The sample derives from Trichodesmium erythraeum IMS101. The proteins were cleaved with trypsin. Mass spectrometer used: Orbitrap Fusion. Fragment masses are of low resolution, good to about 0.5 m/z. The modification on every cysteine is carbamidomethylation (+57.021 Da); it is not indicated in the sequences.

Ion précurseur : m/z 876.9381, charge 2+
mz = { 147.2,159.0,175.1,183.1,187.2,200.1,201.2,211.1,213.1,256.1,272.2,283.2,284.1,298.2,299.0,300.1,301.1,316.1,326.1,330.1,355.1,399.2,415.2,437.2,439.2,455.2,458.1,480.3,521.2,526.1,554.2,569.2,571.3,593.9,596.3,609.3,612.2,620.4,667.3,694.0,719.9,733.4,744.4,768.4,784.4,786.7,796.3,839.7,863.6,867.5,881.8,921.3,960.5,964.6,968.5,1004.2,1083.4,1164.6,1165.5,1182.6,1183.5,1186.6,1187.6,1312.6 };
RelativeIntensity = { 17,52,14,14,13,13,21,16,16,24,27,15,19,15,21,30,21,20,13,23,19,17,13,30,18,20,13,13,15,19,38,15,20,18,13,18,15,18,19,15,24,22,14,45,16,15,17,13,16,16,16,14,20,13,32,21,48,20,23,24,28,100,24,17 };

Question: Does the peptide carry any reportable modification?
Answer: No.

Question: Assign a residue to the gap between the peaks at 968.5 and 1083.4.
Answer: A gap of 114.9 fits aspartate (D), residue mass 115.0.

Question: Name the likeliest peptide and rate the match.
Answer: AALWEVDTVTIDYEK (0.99)

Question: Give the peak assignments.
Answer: W immonium at 159.0, y9+ at 1083.4, y6+ at 768.4, y4+ at 554.2, y8+ at 968.5, b3+ at 256.1, y10+ at 1182.6, y10-NH3+ at 1165.5, b5+ at 571.3, y5+ at 667.3, y3+ at 439.2, y1+ at 147.2, y7+ at 867.5

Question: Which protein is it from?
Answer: OpcA protein (Tery_4316, Q10WR3), residues 282 to 296.

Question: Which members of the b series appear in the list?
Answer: b3 and b5.

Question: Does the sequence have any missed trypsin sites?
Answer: Count: 0.

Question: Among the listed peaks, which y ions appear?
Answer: y1, y3, y4, y5, y6, y7, y8, y9 and y10.